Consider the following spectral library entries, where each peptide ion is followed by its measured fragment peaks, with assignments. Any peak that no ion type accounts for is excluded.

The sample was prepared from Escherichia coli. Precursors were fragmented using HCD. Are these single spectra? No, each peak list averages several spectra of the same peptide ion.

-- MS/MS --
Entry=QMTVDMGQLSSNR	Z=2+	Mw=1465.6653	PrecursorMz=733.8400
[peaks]
#1 101.07 [196] = a1
#2 175.12 [362] = y1
#3 202.08 [109] = internal SN
#4 232.11 [241] = a2
#5 242.10 [196] = b2-H2O
#6 260.11 [240] = b2
#7 316.15 [164] = internal TVD
#8 343.14 [213] = b3-H2O
#9 344.13 [229] = b3-NH3
#10 361.15 [149] = b3
#11 376.20 [135] = y3
#12 443.19 [127] = b4-NH3
#13 463.22 [321] = y4
#14 557.24 [174] = b5-H2O
#15 558.22 [166] = b5-NH3
#16 576.31 [240] = y5
#17 704.37 [119] = y6
#18 724.84 [681] = precursor-H2O^2+
#19 761.39 [699] = y7
#20 892.43 [659] = y8
#21 1007.46 [999] = y9
#22 1106.53 [325] = y10
#23 1207.58 [673] = y11
P(correct): 99%